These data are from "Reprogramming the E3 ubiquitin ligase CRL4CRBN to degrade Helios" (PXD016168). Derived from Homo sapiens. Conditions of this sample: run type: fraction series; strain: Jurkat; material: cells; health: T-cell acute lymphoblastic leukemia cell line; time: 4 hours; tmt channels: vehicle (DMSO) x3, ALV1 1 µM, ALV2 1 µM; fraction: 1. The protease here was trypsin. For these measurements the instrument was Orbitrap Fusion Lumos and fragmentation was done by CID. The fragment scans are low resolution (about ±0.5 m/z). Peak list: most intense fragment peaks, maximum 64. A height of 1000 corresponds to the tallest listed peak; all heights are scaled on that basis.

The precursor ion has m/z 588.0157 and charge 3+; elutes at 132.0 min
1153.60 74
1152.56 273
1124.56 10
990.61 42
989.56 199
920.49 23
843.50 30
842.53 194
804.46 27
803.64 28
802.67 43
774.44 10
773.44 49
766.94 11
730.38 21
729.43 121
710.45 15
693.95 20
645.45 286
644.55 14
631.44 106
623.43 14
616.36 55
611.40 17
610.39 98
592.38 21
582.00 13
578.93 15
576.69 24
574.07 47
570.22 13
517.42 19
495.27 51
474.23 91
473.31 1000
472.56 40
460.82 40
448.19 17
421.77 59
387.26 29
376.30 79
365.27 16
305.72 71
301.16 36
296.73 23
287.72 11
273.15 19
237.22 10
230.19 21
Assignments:
y1	376.30
y2	473.31
y3	610.39
y3(2+)	305.72
y4	773.44
y4(2+)	387.26
y5	920.49
y5(2+)	460.82
y7(2+)	574.07
b4	616.36
b5	729.43
b6	842.53
b6(2+)	421.77
b7	989.56
b7(2+)	495.27
b8	1152.56
b9(2+)	645.45
b10(2+)	693.95
y3-H2O	592.38
y2+i	474.23
y3+i	611.40
b5+i	730.38
y4+i	774.44
b6+i	843.50
b7+i	990.61
b8+i	1153.60
Rank 1: [TMT6plex]-LGSEILFYHPK[TMT6plex] [confident, 99%]
Chemical formula: C79[13C]8H134N16[15N]2O20
Calculated mass: 1761.0231 Da
Error: +1.2 ppm
Explained intensity: 85%
Bonds covered: 7 of 10
Protein: TATA box-binding protein-associated factor RNA polymerase I subunit A (TAF1A, Q15573)
Position in protein: 102-112
Precursor neutral mass: 1761.025 Da
Residues whose order the peaks leave open: L1-E4